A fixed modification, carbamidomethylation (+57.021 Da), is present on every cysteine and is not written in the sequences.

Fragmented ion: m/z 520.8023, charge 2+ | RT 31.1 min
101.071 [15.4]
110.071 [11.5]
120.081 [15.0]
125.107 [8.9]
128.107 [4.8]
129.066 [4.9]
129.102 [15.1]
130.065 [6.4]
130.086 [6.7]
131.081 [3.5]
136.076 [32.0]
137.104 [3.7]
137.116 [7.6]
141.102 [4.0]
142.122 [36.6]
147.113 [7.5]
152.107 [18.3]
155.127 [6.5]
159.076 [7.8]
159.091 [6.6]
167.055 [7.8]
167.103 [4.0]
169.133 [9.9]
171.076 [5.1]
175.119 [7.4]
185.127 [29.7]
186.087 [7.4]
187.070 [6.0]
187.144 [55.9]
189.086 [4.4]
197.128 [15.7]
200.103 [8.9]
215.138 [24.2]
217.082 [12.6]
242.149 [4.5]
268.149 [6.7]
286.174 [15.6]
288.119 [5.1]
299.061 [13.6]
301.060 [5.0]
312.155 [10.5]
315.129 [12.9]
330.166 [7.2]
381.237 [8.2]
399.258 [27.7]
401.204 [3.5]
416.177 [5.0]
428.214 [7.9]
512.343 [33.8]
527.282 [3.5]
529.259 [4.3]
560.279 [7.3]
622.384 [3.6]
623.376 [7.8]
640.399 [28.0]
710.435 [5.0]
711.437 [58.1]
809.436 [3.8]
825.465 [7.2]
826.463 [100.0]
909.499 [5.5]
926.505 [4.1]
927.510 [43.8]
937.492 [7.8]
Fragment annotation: 826.463 is y7, 711.437 is y6, 187.144 is a2, 927.510 is y8, 512.343 is y4, 185.127 is y1, 640.399 is y5, 399.258 is y3, 215.138 is b2, 197.128 is b2-18, 286.174 is y2, 101.071 is immonium Q, 315.129 is internal DAQ, 217.082 is internal TD, 312.155 is b3-18, 200.103 is internal AQ, 428.214 is internal DAQI, 623.376 is y5-17, 159.076 is internal DA-28, 330.166 is b3, 187.070 is internal DA, 909.499 is y8-18, 288.119 is internal TDA, 416.177 is internal TDAQ, 242.149 is internal QI, 189.086 is internal TD-28, 529.259 is b5, 809.436 is y7-17, 622.384 is y5-18, 401.204 is b4
Best candidate: LTDAQILTR[Label:13C(6)15N(4)], confident, 99%
Chemical formula: C38[13C]6H79N9[15N]4O15; Calculated mass: 1039.5901 Da; Bonds covered: 8 of 8; From protein: Replication factor C subunit 2 (RFC2, P35250)

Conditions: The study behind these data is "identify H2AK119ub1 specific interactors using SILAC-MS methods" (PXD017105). Organism(s): Homo sapiens. The sample: strain: HEK293T; material: nuclear extract pull-down; extract: mononucleosome pull-down, in-gel digest; bait: H2AK119ub1 mononucleosome and unmodified H2A mononucleosome mixed. Proteins were digested with trypsin. Peptides were fragmented with HCD and the spectra were recorded on Q Exactive.